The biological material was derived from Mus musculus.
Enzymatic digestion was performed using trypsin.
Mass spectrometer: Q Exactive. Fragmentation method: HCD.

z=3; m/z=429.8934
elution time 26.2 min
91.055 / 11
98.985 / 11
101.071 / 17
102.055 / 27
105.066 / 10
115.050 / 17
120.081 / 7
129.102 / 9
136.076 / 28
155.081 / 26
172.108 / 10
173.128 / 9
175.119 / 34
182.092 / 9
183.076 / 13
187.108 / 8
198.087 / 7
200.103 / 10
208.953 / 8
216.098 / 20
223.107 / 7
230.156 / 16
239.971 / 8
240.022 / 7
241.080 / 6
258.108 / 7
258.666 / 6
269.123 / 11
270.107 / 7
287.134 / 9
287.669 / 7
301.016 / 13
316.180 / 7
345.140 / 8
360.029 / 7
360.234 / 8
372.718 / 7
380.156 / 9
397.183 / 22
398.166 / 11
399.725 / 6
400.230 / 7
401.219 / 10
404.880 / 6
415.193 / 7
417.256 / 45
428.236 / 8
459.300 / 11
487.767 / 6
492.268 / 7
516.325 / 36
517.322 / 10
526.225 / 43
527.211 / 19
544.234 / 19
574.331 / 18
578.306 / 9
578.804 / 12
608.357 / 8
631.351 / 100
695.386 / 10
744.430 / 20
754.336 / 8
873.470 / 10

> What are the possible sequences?
QASQELDVK(+114.04)R
Est. probability: 0.99

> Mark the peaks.
175.119 y1
417.256 y2
516.325 y3
258.666 y3 2+
631.351 y4
316.180 y4 2+
744.430 y5
372.718 y5 2+
873.470 y6
200.103 b2
287.134 b3
415.193 b4
544.234 b5
400.230 y2-NH3
428.236 y6-H2O 2+
492.268 y7-H2O 2+
182.092 b2-H2O
183.076 b2-NH3
269.123 b3-H2O
270.107 b3-NH3
397.183 b4-H2O
398.166 b4-NH3
526.225 b5-H2O
527.211 b5-NH3
754.336 b7-H2O
101.071 a1
172.108 a2
198.087 SQ-H2O internal
216.098 SQ internal
258.108 QE internal
345.140 SQE internal
102.055 imm E

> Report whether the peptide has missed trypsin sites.
Count: 0.

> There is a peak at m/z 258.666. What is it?
The peak at m/z 258.666 belongs to y3 2+, i.e. the last 3 residues (VKR), charge 2+.